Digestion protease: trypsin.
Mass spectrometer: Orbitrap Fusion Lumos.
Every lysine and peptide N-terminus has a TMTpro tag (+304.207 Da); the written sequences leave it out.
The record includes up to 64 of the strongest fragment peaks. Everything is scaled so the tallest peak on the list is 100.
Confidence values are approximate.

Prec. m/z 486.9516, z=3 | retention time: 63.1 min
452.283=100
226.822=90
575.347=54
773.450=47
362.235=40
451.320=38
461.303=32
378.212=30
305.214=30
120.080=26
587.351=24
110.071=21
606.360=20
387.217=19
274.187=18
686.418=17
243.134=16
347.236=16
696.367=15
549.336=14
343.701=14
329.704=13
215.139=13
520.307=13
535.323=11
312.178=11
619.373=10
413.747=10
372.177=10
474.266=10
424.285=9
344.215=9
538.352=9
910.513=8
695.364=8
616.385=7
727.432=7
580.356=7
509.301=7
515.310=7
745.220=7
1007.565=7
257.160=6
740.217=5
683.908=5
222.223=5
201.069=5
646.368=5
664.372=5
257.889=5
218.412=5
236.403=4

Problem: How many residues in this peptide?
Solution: It has 10 residues.

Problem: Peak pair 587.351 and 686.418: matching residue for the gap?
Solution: The match is valine (V): gap 99.067, residue mass 99.068.

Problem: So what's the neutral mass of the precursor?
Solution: By the relation M = (m/z − 1.00728) × 3, M is 1457.833 Da.

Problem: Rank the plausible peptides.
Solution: FPHSVLAEVR (firm)

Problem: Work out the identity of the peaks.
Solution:
- 110.07: Imm-H
- 120.08: Imm-F
- 257.16: y2-NH3
- 274.19: y2
- 305.21: cleaved tag
- 343.70: b3 2+
- 378.21: b4-H2O 2+
- 387.22: b4 2+
- 424.29: a1
- 452.28: b1
- 474.27: y4
- 549.34: b2
- 587.35: y5
- 686.42: y6
- 773.45: y7
- 910.51: y8
- 1007.57: y9

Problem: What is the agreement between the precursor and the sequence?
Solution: Computed m/z 486.9511, giving +1.0 ppm error.

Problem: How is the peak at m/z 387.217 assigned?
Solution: At m/z 387.217 the ion is b4 2+, which denotes the first 4 residues (FPHS), charge 2+.